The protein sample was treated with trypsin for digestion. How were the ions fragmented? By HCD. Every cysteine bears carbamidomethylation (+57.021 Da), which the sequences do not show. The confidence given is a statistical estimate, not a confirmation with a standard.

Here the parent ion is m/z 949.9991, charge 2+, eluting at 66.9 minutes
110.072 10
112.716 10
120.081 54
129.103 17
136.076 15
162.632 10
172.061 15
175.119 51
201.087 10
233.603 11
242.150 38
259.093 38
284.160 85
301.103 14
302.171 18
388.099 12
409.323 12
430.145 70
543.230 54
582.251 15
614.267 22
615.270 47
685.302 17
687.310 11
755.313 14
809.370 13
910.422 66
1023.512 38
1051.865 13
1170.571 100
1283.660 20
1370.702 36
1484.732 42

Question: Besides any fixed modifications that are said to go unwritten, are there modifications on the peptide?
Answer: No, none.

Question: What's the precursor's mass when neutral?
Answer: Subtract 1.00728 from the m/z and multiply the result by 2: 1897.984 Da.

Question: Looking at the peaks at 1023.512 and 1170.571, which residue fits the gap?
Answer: Peak-to-peak difference 147.059; matches phenylalanine (F), residue mass 147.068.

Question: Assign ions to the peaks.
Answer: y1 +R at 175.119 | y4 +YED at 582.251 | y6 +NL at 809.370 | y7 +T at 910.422 | y8 +L at 1023.512 | y9 +F at 1170.571 | y10 +L at 1283.660 | y11 +S at 1370.702 | y12 +N at 1484.732 | b3 +STL at 302.171 | b3-H2O at 284.160 | Imm-F at 120.081 | Imm-Y at 136.076

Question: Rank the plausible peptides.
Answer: STLINSLFLTNLYEDR, confident

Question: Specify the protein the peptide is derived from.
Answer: Septin-1 (SEPTIN1, Q8WYJ6, Homo sapiens), residues 44 to 59.